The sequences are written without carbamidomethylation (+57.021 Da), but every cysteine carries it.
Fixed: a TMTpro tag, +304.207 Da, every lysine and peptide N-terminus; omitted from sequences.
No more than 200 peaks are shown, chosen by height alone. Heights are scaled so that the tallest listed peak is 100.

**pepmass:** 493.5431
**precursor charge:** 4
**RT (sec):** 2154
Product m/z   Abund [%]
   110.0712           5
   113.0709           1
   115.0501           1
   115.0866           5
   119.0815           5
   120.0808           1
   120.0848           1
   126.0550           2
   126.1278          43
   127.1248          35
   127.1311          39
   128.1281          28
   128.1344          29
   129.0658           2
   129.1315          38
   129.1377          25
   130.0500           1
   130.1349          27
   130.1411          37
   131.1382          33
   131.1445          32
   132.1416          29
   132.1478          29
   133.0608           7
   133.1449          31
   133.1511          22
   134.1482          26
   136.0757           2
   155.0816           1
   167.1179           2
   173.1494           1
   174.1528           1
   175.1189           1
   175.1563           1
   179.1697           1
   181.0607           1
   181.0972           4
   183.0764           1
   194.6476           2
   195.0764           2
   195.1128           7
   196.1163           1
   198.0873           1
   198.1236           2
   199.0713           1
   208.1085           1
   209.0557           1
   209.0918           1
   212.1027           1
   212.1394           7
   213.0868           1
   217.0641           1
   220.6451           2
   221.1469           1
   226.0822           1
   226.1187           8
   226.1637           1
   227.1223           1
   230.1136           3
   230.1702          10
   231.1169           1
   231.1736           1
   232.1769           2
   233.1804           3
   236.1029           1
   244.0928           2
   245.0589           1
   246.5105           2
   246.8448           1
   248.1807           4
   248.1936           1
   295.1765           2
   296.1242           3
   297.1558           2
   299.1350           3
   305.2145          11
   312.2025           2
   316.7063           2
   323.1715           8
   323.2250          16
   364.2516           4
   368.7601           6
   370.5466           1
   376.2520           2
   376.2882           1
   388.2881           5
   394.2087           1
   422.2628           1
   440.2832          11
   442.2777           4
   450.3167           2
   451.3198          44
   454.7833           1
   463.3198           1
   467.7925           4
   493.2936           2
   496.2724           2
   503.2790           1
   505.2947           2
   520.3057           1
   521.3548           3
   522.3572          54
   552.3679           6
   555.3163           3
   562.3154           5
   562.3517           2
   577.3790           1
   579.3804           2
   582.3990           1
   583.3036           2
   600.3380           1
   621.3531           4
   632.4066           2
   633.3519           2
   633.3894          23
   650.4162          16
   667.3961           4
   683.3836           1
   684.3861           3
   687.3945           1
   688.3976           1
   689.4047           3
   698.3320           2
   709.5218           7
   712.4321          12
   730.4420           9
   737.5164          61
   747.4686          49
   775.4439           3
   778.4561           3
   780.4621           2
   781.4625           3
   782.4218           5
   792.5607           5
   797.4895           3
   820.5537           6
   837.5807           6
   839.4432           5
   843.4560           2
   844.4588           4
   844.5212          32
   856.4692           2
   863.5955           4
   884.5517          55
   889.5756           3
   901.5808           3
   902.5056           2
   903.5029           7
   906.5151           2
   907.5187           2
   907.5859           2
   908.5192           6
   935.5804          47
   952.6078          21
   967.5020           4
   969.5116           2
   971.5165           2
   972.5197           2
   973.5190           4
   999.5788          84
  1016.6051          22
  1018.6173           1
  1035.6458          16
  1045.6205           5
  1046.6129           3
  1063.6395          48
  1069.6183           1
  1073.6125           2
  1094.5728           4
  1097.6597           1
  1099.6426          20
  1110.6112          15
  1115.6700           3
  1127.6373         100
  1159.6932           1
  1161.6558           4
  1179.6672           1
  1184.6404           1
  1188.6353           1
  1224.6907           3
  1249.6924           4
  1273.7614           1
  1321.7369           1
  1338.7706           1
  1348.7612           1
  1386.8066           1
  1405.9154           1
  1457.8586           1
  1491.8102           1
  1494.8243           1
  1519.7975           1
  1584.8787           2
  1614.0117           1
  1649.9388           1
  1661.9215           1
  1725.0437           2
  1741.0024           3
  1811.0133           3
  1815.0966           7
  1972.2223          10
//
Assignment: KM[+15.9949]DQPPQAK
Match confidence: high, 99%
Mass error: -0.4 ppm
Intensity explained: 74%
Backbone bonds with an ion: 8 of 8
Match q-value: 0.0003
Protein: Heat shock 70 kDa protein 4 (Hspa4, O88600)
Location: 560-568
Fragment annotation: 451.3198 [y1 +K] | 226.1637 [y1++] | 522.3572 [y2 +A] | 650.4162 [y3 +Q] | 747.4686 [y4 +P] | 844.5212 [y5 +P] | 737.5164 [b1 +K] | 884.5517 [b2 +M[+15.9949]] | 999.5788 [b3 +D] | 1127.6373 [b4 +Q] | 1224.6907 [b5 +P] | 1321.7369 [b6 +P] | 632.4066 [y3-H2O] | 633.3894 [y3-NH3] | 730.4420 [y4-NH3] | 820.5537 [b2-CH4SO] | 935.5804 [b3-CH4SO] | 1063.6395 [b4-CH4SO] | 1110.6112 [b4-NH3] | 555.3163 [b4-H2O++] | 709.5218 [a1] | 1099.6426 [a4] | 167.1179 [int(PP-CO)] | 195.1128 [int(PP)] | 198.1236 [int(QP-CO)] | 226.1187 [int(QP)] | 244.0928 [int(DQ)] | 297.1558 [int(PQA)] | 323.1715 [int(QPP)] | 394.2087 [int(PPQA)] | 305.2145 [whole tag] | 126.1278 [tag reporter] | 127.1248 [tag reporter] | 127.1311 [tag reporter] | 128.1281 [tag reporter] | 128.1344 [tag reporter] | 129.1315 [tag reporter] | 129.1377 [tag reporter] | 130.1349 [tag reporter] | 130.1411 [tag reporter] | 131.1382 [tag reporter] | 131.1445 [tag reporter] | 132.1416 [tag reporter] | 132.1478 [tag reporter] | 133.1449 [tag reporter] | 133.1511 [tag reporter] | 134.1482 [tag reporter] | 196.1163 [int(PP) 13C] | 227.1223 [int(QP) 13C]

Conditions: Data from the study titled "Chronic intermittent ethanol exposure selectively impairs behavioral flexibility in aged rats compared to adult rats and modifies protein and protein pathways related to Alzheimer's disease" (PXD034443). Taxon: Rattus norvegicus. Digestion protease: trypsin. Acquisition was done on Q Exactive HF.